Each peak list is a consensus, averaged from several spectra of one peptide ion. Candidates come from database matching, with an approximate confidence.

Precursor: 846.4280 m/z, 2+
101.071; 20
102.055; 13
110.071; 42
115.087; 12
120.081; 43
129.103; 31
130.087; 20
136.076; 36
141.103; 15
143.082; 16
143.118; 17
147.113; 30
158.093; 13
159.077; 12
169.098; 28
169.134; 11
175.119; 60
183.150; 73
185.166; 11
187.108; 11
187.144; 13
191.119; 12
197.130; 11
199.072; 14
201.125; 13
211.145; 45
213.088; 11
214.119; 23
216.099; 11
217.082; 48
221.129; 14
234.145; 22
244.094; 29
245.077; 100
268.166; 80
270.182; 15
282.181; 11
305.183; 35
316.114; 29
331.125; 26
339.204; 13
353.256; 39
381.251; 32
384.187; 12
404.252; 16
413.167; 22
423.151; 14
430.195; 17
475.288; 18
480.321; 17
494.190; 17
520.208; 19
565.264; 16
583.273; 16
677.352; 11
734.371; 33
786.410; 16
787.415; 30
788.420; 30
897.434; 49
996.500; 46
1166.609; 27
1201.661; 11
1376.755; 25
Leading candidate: N(+0.98)EAPLGIVYGSDAVASK [99%]
Calculated mass: 1690.8414 Da
Explained intensity: 52%
Cleavages seen: 14 of 16
From protein: Molybdate-binding protein ModA (modA, P37329)
Residues: 186-202
Order not fixed by the main ion series: N1-E2, S11-D12
Identified fragments: [(102.06, "Imm-E"), (129.10, "y1-H2O"), (130.09, "y1-NH3"), (136.08, "Imm-Y"), (147.11, "y1"), (217.08, "a2"), (234.15, "y2"), (245.08, "b2"), (268.17, "int(PLG)"), (270.18, "int(GIV)"), (282.18, "int(APL)"), (305.18, "y3"), (316.11, "b3"), (331.13, "int(GSDA)"), (339.20, "int(APLG)"), (381.25, "int(PLGI)"), (404.25, "y4"), (413.17, "b4"), (423.15, "int(YGSD)"), (475.29, "y5"), (480.32, "int(PLGIV)"), (565.26, "b6-H2O"), (583.27, "b6"), (677.35, "y7"), (734.37, "y8"), (897.43, "y9"), (996.50, "y10"), (1166.61, "y12"), (1376.76, "y14")]

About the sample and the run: The sample derives from Escherichia coli. Ion dissociation was performed by HCD.